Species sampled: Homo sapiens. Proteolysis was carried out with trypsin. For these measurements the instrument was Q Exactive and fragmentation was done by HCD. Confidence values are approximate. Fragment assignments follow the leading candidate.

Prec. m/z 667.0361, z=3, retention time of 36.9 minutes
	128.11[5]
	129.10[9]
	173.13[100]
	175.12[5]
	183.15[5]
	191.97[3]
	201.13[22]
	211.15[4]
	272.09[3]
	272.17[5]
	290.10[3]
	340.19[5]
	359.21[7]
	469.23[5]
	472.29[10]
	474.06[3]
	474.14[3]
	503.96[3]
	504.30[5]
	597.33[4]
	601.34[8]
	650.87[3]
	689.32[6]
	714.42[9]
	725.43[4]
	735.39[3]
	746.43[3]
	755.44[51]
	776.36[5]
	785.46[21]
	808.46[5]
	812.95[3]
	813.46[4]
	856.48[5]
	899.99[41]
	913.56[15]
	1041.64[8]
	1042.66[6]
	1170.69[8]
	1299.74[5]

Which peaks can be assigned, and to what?
175.12 [y1]; 272.17 [y2]; 359.21 [y3]; 472.29 [y4]; 601.34 [y5]; 714.42 [y6]; 785.46 [y7]; 913.56 [y8]; 1041.64 [y9]; 1170.69 [y10]; 1299.74 [y11]; 755.44 [y13++]; 812.95 [y14++]; 899.99 [y16++]; 201.13 [b2]; 746.43 [y13-H2O++]; 173.13 [a2]; 183.15 [internal PL-CO]; 211.15 [internal PL]; 272.09 [internal SSD-H2O]; 290.10 [internal SSD]; 340.19 [internal PLE]; 469.23 [internal PLEE]; 597.33 [internal PLEEK]; 725.43 [internal PLEEKK]; 813.46 [y14++ isotope]

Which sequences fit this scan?
1. SISSDPLEEKKALEISPR (prob. 99%)

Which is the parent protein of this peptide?
Structure-specific endonuclease subunit SLX4 (SLX4, Q8IY92), residues 1170 to 1187.